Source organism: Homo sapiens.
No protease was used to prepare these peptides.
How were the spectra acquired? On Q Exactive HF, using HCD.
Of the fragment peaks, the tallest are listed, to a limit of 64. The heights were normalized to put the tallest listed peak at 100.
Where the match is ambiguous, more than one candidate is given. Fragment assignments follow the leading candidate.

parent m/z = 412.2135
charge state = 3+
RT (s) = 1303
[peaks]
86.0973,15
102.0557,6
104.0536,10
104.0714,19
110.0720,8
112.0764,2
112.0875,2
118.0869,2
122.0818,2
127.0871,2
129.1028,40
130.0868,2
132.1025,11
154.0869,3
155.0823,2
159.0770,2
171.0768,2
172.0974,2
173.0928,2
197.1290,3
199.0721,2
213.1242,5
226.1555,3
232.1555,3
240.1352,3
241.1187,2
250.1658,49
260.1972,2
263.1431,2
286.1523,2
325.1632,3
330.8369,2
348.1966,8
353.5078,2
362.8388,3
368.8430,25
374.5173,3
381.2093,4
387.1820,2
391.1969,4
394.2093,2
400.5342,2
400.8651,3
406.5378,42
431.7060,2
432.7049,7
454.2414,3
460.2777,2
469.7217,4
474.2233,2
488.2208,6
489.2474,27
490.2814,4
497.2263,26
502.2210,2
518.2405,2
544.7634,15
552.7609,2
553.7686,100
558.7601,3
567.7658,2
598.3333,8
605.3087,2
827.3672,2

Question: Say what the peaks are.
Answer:
  132.1025 y1 +L
  263.1431 y2 +M
  490.2814 y4 +RA
  605.3087 y5 +D
  381.2093 y6²⁺ +R
  489.2474 y8²⁺ +SE
  553.7686 y9²⁺ +E
  173.0928 b3²⁺ +KES
  474.2233 b4 +E
  544.7634 y9-H2O²⁺
  240.1352 b2-H2O
  241.1187 b2-NH3
  406.5378 parent-NH3³⁺
  286.1523 internal-ER
  86.0973 imm. L/I
  102.0557 imm. E
  104.0536 imm. M
  112.0875 imm. R-NH3

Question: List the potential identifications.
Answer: KESERDRAML
Confidence: confident, 99%
Not ruled out: none

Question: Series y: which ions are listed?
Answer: y1, y2, y4, y5, y6, y8 and y9.

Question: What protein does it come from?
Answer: Protein OS-9 (OS9, Q13438), residues 482 to 491.